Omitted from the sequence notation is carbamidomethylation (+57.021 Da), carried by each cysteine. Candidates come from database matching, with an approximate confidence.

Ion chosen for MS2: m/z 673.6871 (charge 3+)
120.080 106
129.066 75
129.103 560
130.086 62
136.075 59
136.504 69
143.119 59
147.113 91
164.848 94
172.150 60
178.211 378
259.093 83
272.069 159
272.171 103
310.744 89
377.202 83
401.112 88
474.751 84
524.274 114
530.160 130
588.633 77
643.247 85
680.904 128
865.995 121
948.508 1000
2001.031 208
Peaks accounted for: y1 +K at 147.113, y3 +TE at 377.202, y4 +F at 524.274, y8 at 948.508, y8^2+ at 474.751, y15^2+ at 865.995, y1-H2O at 129.103, y1-NH3 at 130.086, b2-NH3 at 272.069, b3-NH3 at 401.112, b4-NH3 at 530.160, b5-NH3 at 643.247, int EE at 259.093, F immonium at 120.080
First choice: QCEEIIAVKPDIVFTEK, fairly confident
Formula: C90H147N21O29S; Backbone bonds with an ion: 5 of 16; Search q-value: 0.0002; Source protein: T-complex protein 1 subunit gamma (LOC113503333, A0A7E5WJN2); Location: 280-296; Species: Trichoplusia ni; Order not shown by the fragments: Q1-C2, E3-K9, P10-V13, T15-E16

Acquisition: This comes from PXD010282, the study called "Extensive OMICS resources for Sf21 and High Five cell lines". Species in the dataset: Spodoptera frugiperda and Trichoplusia ni. Conditions of this sample: strain: High Five; material: cells; extract: tryptic peptides, high pH reversed-phase prefractionated; method: MaxQuant Andromeda peak list, HCD FTMS. The digesting enzyme was trypsin. Fragments with a clear isotope pattern were recalculated as singly charged ions.